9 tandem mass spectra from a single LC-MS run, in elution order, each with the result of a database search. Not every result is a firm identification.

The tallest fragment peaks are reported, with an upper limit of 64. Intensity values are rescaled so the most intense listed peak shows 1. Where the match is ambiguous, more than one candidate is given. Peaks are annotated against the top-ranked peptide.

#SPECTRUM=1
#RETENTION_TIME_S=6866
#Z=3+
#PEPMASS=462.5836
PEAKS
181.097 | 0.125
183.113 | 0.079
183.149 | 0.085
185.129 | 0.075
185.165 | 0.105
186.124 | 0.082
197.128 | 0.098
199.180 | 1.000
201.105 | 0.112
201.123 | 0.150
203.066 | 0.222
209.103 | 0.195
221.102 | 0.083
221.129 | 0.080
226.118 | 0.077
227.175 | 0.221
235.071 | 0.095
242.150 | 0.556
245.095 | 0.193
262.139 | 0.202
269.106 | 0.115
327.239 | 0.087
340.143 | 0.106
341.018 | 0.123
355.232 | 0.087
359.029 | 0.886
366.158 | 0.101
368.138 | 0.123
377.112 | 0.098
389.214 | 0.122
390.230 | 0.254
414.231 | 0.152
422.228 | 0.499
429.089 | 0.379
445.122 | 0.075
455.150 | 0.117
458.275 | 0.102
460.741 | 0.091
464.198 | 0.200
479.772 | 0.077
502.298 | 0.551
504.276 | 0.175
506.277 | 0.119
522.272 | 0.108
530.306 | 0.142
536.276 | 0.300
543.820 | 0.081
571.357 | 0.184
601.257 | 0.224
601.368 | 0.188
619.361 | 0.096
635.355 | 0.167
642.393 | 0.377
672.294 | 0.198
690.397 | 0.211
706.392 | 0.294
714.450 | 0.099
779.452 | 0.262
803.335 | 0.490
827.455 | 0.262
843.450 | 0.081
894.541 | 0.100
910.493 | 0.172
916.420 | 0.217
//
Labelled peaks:
199.180  a2
242.150  internal IGA
803.335  y7
601.257  y5
227.175  b2
916.420  y8
262.139  y2
464.198  y4
672.294  y6
455.150  internal HSDD
340.143  internal MAH
327.239  a4
355.232  b4
Putative peptide: LIGALIMAHSDDK as its M+2 isotope [99%]
Backbone bonds with an ion: 8 of 12
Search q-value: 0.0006
From protein: Proline--tRNA ligase (proS, Q8KCD1)
Residues: 263-275
Measured neutral mass: 1384.729 Da (M+2 peak)
Order not fixed by the main ion series: G3-A4, S10-D11, D12-K13

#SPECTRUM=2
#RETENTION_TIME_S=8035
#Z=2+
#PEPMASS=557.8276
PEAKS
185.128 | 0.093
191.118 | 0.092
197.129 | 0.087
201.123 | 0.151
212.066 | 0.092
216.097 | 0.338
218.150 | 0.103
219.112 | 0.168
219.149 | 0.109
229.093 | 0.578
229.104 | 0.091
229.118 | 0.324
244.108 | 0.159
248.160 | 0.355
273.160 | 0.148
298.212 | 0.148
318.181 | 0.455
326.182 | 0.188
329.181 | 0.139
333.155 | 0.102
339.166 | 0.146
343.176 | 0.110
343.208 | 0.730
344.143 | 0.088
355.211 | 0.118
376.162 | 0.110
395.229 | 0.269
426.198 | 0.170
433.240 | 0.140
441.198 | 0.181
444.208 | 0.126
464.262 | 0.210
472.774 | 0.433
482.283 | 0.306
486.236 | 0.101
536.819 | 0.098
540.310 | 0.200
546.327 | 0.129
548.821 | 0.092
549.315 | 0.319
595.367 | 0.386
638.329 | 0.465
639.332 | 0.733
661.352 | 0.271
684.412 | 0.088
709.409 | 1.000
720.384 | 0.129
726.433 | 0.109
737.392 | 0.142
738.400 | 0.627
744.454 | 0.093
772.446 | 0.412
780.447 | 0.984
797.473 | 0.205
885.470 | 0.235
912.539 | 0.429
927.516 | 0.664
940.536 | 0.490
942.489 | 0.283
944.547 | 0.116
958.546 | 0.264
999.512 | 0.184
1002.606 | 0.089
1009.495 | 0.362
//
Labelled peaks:
709.409  y6-17
780.447  y7-17
343.208  y3
927.516  y8-17
940.536  b9
318.181  b3
472.774  y8^2
912.539  a9
772.446  b7
595.367  y5-17
549.315  prec-17^2
482.283  y4-17
464.262  y8-17^2
797.473  y7
326.182  y3-17
219.112  internal FA
355.211  y6-17^2
944.547  y8
726.433  y6
333.155  internal FAN
486.236  b5-17
744.454  a7
191.118  internal FA-28
548.821  prec-18^2
Putative peptide: GLFANLRPAR [99%]
Backbone bonds with an ion: 5 of 9
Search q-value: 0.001
From protein: 3-isopropylmalate dehydrogenase (leuB, P59028)
Residues: 100-109
Measured neutral mass: 1113.641 Da
Order not fixed by the main ion series: G1-L2, N5-R7, P8-A9

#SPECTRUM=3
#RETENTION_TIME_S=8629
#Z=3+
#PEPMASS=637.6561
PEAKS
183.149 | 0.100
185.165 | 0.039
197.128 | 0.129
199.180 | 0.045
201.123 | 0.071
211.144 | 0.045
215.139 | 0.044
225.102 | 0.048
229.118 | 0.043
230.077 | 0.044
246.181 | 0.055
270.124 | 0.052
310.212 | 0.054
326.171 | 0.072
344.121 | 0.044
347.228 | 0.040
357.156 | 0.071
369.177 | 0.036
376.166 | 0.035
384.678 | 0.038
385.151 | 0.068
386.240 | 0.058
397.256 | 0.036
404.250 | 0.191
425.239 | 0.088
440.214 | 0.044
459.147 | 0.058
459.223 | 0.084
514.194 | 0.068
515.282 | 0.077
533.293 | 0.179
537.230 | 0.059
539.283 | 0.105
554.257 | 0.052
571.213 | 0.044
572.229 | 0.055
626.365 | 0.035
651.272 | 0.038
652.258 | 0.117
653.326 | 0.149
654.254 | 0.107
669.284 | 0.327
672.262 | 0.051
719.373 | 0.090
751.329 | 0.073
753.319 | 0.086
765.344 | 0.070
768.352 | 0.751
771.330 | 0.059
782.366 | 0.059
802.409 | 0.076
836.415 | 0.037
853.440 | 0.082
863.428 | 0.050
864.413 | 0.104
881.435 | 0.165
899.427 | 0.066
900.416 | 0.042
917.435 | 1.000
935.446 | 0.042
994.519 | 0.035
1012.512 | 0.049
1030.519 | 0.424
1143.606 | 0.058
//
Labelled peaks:
917.435  y8
768.352  b7
1030.519  y9
669.284  internal PLDNND
404.250  y4
533.293  y5
881.435  b8
653.326  b6
197.128  b2
539.283  b5
864.413  b8-17
183.149  internal PL-28
719.373  y6
425.239  b4
459.223  y8^2
853.440  a8
515.282  y5-18
802.409  y7
751.329  b7-17
326.171  internal PLD
201.123  internal TV
514.194  internal DT[Dehydrated]WE
385.151  internal DT[Dehydrated]W
899.427  y8-18
1143.606  y10
386.240  y4-18
459.147  internal DNND
246.181  y2
310.212  b3
270.124  internal T[Dehydrated]W
554.257  internal PLDNN
863.428  b8-18
1012.512  y9-18
211.144  internal PL
344.121  internal DNN
440.214  internal PLDN
230.077  internal DN
229.118  internal LD
900.416  y8-17
347.228  y3
994.519  b9
Putative peptide: VPLDNNDLIDT[Dehydrated]WEGTVK [80%]; else VPLDNNDLID[Dehydrated]TWEGTVK [10%]
From protein: Bacteriochlorophyll a protein (fmoA, Q46393)
Residues: 152-168
Measured neutral mass: 1909.946 Da

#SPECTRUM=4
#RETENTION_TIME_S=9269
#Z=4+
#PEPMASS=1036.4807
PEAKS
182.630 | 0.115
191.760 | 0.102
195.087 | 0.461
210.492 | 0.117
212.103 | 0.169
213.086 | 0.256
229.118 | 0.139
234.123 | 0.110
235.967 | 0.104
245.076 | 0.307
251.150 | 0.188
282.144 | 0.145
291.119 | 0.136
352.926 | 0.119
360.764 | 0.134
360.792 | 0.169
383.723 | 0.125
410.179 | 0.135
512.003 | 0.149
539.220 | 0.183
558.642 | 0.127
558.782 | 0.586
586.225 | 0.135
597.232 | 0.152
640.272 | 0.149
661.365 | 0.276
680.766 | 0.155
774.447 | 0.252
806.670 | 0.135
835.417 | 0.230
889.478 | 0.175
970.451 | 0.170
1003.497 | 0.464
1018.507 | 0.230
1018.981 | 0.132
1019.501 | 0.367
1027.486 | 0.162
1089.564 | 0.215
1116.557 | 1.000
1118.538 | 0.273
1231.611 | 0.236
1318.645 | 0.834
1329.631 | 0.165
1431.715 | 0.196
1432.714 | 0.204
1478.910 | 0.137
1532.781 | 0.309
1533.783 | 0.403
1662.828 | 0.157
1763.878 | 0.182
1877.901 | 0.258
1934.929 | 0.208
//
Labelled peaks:
1116.557  y10
558.782  y10^2
1019.501  y9
661.365  b6
774.447  b7
835.417  y7
1018.507  b9
1089.564  b10
251.150  b2
539.220  internal YNNF
889.478  b8
282.144  internal PPS
Putative peptide: IHPDVVLDEADEALDEPNYNNFNTSPDPPSPYADLEK as its M+2 isotope [80%]; else other [20%]
Measured neutral mass: 4141.894 Da (M+2 peak)

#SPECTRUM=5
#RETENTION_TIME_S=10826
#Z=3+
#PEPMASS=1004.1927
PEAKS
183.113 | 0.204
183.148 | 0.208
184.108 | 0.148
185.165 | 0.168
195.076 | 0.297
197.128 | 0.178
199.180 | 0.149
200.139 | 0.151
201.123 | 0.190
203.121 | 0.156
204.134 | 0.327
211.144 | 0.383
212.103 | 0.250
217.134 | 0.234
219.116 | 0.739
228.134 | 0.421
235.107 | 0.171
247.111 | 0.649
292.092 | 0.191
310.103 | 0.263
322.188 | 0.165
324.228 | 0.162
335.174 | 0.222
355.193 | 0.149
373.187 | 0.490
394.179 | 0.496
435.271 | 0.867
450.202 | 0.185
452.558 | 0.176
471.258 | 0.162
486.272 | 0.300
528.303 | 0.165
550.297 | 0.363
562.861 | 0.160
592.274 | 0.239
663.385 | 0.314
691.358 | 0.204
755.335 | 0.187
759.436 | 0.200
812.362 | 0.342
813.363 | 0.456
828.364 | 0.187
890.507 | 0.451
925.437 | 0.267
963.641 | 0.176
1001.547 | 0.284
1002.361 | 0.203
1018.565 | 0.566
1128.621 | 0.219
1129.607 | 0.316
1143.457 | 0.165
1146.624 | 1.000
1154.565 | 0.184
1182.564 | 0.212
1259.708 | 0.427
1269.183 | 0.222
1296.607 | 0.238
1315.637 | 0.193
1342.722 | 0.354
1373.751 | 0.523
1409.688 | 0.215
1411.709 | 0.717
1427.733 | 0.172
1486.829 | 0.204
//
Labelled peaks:
1146.624  y9
435.271  y3
1018.565  y8
1373.751  y11
890.507  y7
1259.708  y10
228.134  internal NL
550.297  y4
1342.722  y22^2
1129.607  y9-17
663.385  y5
195.076  b2-17
1001.547  y8-17
310.103  b3-17
212.103  b2
1296.607  b11
1269.183  y21^2
1128.621  y9-18
1409.688  b12
1182.564  b10
1486.829  y12
759.436  y6-17
1154.565  a10
197.128  internal PV
322.188  y2
200.139  internal NL-28
184.108  a2
Putative peptide: NPDFQNNRPVNLN[Deamidated]LNIQQNLLDLFR [65%]; else NPDFQNNRPVNLNLNIQQNLLDLFR as its M+1 isotope [25%]
From protein: Dicarboxylate transport domain-containing protein (CT1721, Q8KBR3)
Residues: 651-675
Measured neutral mass: 3009.556 Da

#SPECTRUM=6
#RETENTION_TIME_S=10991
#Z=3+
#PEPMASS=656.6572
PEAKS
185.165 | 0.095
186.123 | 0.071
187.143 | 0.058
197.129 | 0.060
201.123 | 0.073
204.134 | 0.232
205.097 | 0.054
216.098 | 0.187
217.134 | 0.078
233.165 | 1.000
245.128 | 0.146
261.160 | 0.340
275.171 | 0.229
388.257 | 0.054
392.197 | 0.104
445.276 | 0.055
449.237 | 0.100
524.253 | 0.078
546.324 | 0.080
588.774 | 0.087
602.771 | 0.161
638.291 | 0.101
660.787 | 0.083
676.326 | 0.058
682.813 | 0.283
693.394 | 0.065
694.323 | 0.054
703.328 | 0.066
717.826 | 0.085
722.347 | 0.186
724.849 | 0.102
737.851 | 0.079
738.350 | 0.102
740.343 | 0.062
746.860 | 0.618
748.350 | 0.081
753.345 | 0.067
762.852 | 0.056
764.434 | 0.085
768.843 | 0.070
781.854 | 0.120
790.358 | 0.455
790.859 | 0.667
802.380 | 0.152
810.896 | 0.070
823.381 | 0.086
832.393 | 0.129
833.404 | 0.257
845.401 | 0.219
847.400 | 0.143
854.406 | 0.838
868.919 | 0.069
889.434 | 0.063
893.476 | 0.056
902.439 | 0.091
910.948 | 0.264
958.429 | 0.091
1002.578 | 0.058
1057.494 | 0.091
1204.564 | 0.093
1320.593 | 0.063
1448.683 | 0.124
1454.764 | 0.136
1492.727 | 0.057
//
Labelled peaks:
233.165  a2
854.406  y16^2
746.860  y14^2
261.160  b2
910.948  y17^2
204.134  y2
275.171  y3
845.401  y16-18^2
216.098  internal SQ
802.380  y15-17^2
245.128  internal PF
392.197  internal PFF
738.350  y14-17^2
902.439  y17-17^2
764.434  y8
546.324  y6
737.851  y14-18^2
217.134  internal PF-28
201.123  internal LS
186.123  y2-18
810.896  y15^2
693.394  y7
1492.727  y14
445.276  y5
388.257  y4
Putative peptide: FLSQPFFVAEAFTGLAGK with a calcium ion in place of two protons (+37.947 Da); the site is not settled [90%]
From protein: ATP synthase subunit beta 2 (atpD2, Q8KAC9)
Residues: 402-419
Measured neutral mass: 1966.950 Da

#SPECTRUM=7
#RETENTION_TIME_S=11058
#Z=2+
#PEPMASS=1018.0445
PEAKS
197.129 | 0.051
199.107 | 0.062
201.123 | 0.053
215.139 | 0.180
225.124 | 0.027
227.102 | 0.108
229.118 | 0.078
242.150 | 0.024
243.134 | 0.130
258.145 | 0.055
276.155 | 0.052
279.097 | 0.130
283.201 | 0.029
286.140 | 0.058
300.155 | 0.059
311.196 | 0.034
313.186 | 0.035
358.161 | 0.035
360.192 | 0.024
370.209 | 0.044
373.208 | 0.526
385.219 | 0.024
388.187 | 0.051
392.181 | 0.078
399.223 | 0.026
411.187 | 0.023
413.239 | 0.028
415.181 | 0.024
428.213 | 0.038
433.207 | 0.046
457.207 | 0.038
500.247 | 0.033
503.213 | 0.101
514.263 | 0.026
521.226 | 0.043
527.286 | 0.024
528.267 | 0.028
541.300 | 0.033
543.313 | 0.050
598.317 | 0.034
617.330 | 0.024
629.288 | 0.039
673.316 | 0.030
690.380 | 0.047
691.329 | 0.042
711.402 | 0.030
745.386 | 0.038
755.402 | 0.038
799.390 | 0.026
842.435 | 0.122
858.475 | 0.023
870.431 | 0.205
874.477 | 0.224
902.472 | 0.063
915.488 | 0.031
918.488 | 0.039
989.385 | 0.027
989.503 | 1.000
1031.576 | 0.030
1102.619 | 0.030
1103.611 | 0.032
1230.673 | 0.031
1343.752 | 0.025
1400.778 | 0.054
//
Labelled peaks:
373.208  y3
215.139  a2
243.134  b2
503.213  b4-18
392.181  internal LYD
300.155  internal AID
286.140  internal DLG
258.145  y2-18
1400.778  y13
276.155  y2
388.187  b3-18
543.313  y5
690.380  y6
433.207  internal DLFG
370.209  internal GIQA
521.226  b4
691.329  b6
918.488  y8
428.213  internal QAID
313.186  internal IQA
1230.673  y11
1102.619  y10
673.316  b6-18
1031.576  y9
413.239  internal AIDL
225.124  b2-18
399.223  internal DLGI
1343.752  y12
Putative peptide: ELYDLGIQAIDLFGIPEK as its M+1 isotope [99%]
Backbone bonds with an ion: 12 of 17
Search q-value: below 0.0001
From protein: Delta-aminolevulinic acid dehydratase (hemB, Q8KCJ0)
Residues: 72-89
Measured neutral mass: 2034.074 Da (M+1 peak)
Order not fixed by the main ion series: E1-L2, Y3-D4, D11-L12, G14-I15, E17-K18

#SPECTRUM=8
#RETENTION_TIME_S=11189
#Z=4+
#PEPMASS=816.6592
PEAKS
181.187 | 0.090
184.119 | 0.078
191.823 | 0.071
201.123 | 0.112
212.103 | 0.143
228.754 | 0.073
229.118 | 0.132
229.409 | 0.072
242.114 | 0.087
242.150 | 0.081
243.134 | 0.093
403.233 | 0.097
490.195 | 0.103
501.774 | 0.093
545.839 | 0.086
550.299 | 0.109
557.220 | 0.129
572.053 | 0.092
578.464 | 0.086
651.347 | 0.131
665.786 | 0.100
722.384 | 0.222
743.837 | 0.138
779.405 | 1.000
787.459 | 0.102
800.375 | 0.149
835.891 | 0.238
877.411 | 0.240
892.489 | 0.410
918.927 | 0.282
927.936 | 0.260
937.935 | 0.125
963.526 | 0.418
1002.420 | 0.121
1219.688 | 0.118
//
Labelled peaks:
779.405  y7
963.526  y9
892.489  y8
927.936  b18-18^2
877.411  b17-18^2
835.891  b16^2
722.384  y6
800.375  b15^2
212.103  internal NP
743.837  b14^2
229.118  internal EV
651.347  y5
201.123  internal EV-28
550.299  y4
490.195  b4
665.786  b12^2
403.233  y3
242.150  internal GLA
Putative peptide: YPDNPIGYSGHEVGLATTWAAVALGATFVER as its M+1 isotope [90%]
Backbone bonds with an ion: 12 of 30
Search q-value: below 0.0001
From protein: Sialic acid synthase (CT0825, Q8KE65)
Residues: 193-223
Measured neutral mass: 3262.608 Da (M+1 peak)
Order not fixed by the main ion series: Y1-N4, P5-E12, V13-G14, T17-V22, V29-R31

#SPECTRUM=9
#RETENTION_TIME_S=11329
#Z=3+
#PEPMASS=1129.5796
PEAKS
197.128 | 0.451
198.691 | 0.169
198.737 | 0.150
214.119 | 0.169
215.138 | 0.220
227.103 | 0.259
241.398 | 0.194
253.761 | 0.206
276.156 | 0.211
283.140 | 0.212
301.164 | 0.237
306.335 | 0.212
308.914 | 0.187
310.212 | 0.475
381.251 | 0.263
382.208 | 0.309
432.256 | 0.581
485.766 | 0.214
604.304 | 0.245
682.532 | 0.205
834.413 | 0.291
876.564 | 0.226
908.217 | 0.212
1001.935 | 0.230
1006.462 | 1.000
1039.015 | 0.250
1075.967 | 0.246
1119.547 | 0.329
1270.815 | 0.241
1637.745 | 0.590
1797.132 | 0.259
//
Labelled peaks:
1006.462  y10
1637.745  y15
432.256  y4
310.212  internal PVL
197.128  internal PV
1119.547  y11
382.208  b4
834.413  y8
227.103  internal EP
604.304  y6
301.164  y3-18
215.138  internal IT
283.140  b3
Putative peptide: ANPVLLEPIMKVEVITPEEYLGDVMGDLSGR as its M+2 isotope [85%]; else AN[Deamidated]PVLLEPIMKVEVITPEEYLGDVMGDLSGR as its M+1 isotope [5%]
Backbone bonds with an ion: 8 of 30
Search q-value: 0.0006
From protein: Elongation factor G (fusA-1, Q8KAG9)
Residues: 604-634
Measured neutral mass: 3385.717 Da (M+2 peak)
Order not fixed by the main ion series: A1-P3, L5-T16, P17-Y20, G22-D23, V24-M25, G26-D27, L28-R31

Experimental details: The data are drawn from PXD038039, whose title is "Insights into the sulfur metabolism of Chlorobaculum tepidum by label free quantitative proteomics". Sample from Chlorobaculum tepidum TLS. The sample: material: whole cell lysate; time: 20 hours post incubation. Proteolysis: trypsin. The technique used to fragment the peptides was HCD.